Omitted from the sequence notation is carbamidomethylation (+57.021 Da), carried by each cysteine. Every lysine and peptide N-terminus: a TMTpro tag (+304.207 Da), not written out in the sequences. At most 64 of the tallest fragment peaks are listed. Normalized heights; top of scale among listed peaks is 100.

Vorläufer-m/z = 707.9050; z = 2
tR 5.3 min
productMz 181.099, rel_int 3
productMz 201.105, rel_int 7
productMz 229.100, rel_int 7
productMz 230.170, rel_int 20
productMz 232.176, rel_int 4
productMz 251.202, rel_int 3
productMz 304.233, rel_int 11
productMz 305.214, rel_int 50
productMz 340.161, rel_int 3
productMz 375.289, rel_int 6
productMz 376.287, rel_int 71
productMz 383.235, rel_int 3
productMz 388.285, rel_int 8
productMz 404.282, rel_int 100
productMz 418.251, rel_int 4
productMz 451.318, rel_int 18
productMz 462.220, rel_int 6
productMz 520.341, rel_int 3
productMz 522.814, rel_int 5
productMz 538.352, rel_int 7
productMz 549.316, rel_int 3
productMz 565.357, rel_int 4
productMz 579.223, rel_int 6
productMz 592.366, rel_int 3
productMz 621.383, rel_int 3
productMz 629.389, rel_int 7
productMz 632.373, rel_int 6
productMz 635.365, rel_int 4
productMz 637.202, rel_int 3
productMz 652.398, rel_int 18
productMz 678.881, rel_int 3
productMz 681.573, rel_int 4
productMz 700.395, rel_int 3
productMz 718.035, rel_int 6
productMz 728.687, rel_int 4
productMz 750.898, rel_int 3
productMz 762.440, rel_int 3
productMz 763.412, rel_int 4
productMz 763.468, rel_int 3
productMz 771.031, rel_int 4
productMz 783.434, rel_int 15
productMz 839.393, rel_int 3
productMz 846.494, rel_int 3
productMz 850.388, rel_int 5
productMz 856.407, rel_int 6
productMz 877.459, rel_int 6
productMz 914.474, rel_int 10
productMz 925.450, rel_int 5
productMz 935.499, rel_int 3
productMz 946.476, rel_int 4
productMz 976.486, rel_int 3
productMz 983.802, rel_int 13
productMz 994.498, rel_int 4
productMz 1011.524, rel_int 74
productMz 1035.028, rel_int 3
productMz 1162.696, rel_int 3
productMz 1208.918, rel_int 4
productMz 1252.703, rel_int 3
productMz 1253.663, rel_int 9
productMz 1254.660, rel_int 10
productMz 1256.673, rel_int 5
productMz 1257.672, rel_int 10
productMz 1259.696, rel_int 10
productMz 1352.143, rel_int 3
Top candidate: VPMMNSK, probability 99%
Modified residues: only the fixed ones; Chemical formula: C49[13C]14H109N11[15N]4O16S2; Calculated mass: 1413.7969 Da; Precursor error: -1.0 ppm; Share of listed intensity explained: 63%; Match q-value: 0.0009; Protein's organism: Homo sapiens; Stretches of unproven order: none
Peak assignments: 451.32 = y1; 538.35 = y2; 652.40 = y3; 783.43 = y4; 914.47 = y5; 1011.52 = y6; 404.28 = b1; 632.37 = b3; 763.41 = b4; 877.46 = b5; 520.34 = y2-H2O; 635.37 = y3-NH3; 994.50 = y6-NH3; 946.48 = b6-H2O; 376.29 = a1; 201.11 = int PM-CO; 229.10 = int PM; 305.21 = whole tag

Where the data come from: Source species: Homo sapiens. The sample: run type: fraction series; material: spinal cord tissue; extract: high-pH reversed-phase peptide fraction; fraction: 24. Enzyme used for proteolysis: trypsin. Run on Orbitrap Astral, fragmented with HCD.